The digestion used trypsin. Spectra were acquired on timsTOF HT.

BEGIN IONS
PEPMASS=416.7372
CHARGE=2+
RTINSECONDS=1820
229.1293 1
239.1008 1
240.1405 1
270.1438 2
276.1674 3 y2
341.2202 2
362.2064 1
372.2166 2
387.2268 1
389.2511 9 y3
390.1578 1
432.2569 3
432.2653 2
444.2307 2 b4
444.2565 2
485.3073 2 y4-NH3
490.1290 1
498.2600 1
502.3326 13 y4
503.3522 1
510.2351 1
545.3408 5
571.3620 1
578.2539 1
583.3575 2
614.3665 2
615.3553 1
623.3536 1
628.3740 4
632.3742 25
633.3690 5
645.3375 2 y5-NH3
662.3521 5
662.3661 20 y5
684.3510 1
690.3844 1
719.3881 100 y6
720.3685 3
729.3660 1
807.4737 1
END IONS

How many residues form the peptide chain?
7 residues.

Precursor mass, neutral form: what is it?
The value is 831.460 Da, the product of (m/z − 1.00728) and 2.

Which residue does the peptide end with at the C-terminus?
Arginine, written R.

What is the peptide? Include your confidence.
IGC(+57.02)LLTR (prob. 99%)

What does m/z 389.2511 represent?
Ion: y3. m/z: 389.2511. Corresponds to the last 3 residues (LTR), charge 1+.

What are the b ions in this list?
b4.